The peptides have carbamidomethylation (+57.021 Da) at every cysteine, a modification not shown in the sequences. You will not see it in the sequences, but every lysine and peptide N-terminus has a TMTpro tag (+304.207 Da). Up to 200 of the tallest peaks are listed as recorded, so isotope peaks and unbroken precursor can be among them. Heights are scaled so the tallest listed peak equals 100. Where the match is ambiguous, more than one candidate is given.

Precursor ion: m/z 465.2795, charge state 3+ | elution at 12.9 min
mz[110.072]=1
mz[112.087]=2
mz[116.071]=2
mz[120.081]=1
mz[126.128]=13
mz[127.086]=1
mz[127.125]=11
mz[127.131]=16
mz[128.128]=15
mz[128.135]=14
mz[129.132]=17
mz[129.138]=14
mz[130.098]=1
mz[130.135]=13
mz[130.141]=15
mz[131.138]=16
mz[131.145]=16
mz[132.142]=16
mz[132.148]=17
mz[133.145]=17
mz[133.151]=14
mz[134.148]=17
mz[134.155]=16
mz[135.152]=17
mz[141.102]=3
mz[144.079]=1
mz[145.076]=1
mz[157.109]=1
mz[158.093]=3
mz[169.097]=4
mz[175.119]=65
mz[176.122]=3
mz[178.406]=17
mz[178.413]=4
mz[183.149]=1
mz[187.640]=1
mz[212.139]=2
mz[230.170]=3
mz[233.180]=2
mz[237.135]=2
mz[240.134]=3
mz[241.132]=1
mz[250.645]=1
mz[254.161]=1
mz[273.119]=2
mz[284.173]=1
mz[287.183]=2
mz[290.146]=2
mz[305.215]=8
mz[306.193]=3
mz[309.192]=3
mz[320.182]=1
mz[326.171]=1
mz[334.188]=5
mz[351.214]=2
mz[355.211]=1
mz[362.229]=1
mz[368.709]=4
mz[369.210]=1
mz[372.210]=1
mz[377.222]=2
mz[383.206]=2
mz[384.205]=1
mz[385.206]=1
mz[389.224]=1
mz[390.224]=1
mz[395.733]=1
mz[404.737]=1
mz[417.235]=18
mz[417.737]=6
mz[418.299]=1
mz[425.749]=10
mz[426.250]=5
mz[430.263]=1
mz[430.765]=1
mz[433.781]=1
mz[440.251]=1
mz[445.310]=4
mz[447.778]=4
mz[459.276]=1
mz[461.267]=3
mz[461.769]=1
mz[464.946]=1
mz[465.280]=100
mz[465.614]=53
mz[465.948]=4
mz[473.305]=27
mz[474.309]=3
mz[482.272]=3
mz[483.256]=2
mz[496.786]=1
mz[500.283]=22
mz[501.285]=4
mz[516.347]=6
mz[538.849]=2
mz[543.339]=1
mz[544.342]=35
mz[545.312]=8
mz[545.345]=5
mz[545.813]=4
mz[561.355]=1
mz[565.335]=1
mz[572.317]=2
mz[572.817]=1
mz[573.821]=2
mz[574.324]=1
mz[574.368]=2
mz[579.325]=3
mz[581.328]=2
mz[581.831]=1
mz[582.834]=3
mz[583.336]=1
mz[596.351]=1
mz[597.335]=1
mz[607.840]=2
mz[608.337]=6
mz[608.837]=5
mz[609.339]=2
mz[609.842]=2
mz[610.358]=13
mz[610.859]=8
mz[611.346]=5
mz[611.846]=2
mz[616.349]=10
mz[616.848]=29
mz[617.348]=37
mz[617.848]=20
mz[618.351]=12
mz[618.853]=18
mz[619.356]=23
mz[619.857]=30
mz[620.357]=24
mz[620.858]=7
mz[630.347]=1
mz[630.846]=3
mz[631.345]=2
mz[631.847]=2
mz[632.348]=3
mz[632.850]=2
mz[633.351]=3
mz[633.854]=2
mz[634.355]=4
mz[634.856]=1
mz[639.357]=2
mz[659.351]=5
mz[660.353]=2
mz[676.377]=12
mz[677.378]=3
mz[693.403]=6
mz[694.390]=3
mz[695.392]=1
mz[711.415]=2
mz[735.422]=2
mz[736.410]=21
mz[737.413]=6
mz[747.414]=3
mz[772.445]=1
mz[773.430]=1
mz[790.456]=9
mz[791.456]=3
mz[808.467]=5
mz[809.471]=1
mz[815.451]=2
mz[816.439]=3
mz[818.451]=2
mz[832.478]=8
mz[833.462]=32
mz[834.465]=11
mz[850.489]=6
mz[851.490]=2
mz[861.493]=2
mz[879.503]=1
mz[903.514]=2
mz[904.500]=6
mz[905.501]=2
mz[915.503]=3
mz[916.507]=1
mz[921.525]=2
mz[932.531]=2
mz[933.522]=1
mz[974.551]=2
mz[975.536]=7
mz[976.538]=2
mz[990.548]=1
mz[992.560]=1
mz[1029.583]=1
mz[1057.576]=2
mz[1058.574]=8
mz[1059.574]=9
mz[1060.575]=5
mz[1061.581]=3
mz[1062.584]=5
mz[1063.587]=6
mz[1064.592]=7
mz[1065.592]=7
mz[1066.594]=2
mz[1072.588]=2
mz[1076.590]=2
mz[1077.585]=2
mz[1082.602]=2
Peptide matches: {"PAAPPRPLDR": "firm, 99%"}
Modifications: only the fixed ones; Precursor error: +0.3 ppm; Explained intensity: 64%; Bond coverage: 7 of 9; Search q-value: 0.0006; Source protein: B-cell CLL/lymphoma 9 protein (BCL9, O00512); Observed mass: 1392.817 Da; Residues whose order the peaks leave open: P5-R6, P7-L8
Matched peaks: 112.087 imm R-NH3, 126.128 tag reporter, 127.125 tag reporter, 127.131 tag reporter, 128.128 tag reporter, 128.135 tag reporter, 129.132 tag reporter, 129.138 tag reporter, 130.135 tag reporter, 130.141 tag reporter, 131.138 tag reporter, 131.145 tag reporter, 132.142 tag reporter, 132.148 tag reporter, 133.145 tag reporter, 133.151 tag reporter, 134.148 tag reporter, 134.155 tag reporter, 135.152 tag reporter, 141.102 internal-AP-CO, 157.109 y1-H2O, 158.093 y1-NH3, 169.097 internal-AP, 175.119 y1, 176.122 y1 M+1, 240.134 internal-AAP, 250.645 y4^2, 254.161 internal-PR, 273.119 y2-NH3, 290.146 y2, 305.215 intact tag, 320.182 y5-NH3^2, 326.171 internal-PLD, 351.214 internal-PPR, 368.709 y6-NH3^2, 369.210 y6-NH3^2 M+1, 377.222 y6^2, 417.235 y7-NH3^2, 417.737 y7-NH3^2 M+1, 425.749 y7^2, 426.250 y7^2 M+1, 445.310 a2, 447.778 b6^2, 459.276 prec-H2O^3, 461.267 y8^2, 461.769 y8^2 M+1, 465.280 prec^3, 465.614 prec^3 M+1, 465.948 prec^3 M+2, 473.305 b2, 474.309 b2 M+1, 482.272 y4-H2O, 483.256 y4-NH3, 496.786 y9^2, 500.283 y4, 501.285 y4 M+1, 516.347 a3, 544.342 b3, 545.345 b3 M+1, 561.355 internal-PPRPL, 579.325 internal-PRPLD, 610.358 b9^2, 610.859 b9^2 M+1, 639.357 y5-NH3, 676.377 internal-PPRPLD, 677.378 internal-PPRPLD M+1, 735.422 y6-H2O, 736.410 y6-NH3, 737.413 y6-NH3 M+1, 832.478 y7-H2O, 833.462 y7-NH3, 834.465 y7-NH3 M+1, 850.489 y7, 851.490 y7 M+1, 903.514 y8-H2O, 904.500 y8-NH3, 905.501 y8-NH3 M+1, 921.525 y8, 974.551 y9-H2O, 975.536 y9-NH3, 976.538 y9-NH3 M+1, 992.560 y9

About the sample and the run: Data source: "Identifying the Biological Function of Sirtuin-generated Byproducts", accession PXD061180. The biological source of the sample is Homo sapiens. The protease here was trypsin. The spectra come from Orbitrap Fusion Lumos, and fragmentation was by HCD.